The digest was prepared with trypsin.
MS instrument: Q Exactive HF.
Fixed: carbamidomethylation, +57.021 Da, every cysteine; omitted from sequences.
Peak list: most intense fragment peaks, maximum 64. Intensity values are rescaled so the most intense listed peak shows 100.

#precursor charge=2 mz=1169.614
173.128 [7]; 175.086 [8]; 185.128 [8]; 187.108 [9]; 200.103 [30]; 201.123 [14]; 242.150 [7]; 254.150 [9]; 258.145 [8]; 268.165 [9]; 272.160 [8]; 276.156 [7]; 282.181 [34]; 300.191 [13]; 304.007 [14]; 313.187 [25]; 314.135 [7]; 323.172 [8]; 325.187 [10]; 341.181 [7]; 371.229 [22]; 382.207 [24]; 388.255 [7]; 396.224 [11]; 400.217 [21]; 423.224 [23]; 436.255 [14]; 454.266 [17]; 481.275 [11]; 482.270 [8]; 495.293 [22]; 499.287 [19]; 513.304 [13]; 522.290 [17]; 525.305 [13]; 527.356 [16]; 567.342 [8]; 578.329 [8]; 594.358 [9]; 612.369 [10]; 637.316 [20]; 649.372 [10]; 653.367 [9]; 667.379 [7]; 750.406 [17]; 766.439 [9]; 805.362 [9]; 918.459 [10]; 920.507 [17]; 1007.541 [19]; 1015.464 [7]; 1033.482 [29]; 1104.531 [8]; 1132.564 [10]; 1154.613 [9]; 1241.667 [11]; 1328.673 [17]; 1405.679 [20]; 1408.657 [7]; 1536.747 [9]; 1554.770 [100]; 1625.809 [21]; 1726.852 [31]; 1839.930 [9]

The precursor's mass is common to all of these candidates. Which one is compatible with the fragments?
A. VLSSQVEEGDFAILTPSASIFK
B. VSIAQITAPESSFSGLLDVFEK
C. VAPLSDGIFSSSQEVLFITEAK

B

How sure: 99%
Peak labels: 173.128 [SI-CO internal] | 185.128 [IA internal] | 187.108 [b(2)+] | 200.103 [AQ internal] | 201.123 [SI internal] | 242.150 [QI internal] | 254.150 [SIA-H2O internal] | 258.145 [y(2)-H2O+] | 272.160 [SIA internal] | 276.156 [y(2)+] | 282.181 [b(3)-H2O+] | 300.191 [b(3)+] | 313.187 [IAQ internal] | 314.135 [PES internal] | 371.229 [b(4)+] | 400.217 [SIAQ internal] | 423.224 [y(3)+] | 481.275 [b(5)-H2O+] | 499.287 [b(5)+] | 522.290 [y(4)+] | 594.358 [b(6)-H2O+] | 612.369 [b(6)+] | 637.316 [y(5)+] | 750.406 [y(6)+] | 766.439 [b(8)-H2O+] | 920.507 [y(8)+] | 1007.541 [y(9)+] | 1154.613 [y(10)+] | 1328.673 [y(12)+] | 1536.747 [y(14)-H2O+] | 1554.770 [y(14)+] | 1625.809 [y(15)+] | 1726.852 [y(16)+] | 1839.930 [y(17)+]